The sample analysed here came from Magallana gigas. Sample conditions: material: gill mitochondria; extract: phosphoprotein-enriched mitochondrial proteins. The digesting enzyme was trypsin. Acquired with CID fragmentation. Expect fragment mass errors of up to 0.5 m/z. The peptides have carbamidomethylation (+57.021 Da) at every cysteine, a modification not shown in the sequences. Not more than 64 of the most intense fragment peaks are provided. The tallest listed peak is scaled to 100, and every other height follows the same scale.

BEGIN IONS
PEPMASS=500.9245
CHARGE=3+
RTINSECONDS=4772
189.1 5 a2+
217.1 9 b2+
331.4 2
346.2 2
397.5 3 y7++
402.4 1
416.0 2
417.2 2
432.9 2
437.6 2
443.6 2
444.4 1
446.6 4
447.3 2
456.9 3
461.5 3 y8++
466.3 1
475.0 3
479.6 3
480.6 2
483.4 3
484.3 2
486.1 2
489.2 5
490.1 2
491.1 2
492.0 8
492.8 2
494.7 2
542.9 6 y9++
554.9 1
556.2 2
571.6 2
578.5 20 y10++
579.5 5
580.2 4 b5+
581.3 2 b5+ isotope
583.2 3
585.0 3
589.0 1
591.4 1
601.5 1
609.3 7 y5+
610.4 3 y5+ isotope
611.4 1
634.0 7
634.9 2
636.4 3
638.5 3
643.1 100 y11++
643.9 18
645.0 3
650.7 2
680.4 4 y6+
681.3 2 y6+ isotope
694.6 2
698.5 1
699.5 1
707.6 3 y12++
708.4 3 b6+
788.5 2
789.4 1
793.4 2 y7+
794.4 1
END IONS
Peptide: SEEAYKLAYDIAK
Assignment confidence: 0.99
Formula: C68H105N15O23
Calculated mass: 1499.7508 Da
Intensity explained: 57%
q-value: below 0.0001
Observed mass: 1499.752 Da
Order taken from the database: Y9-K13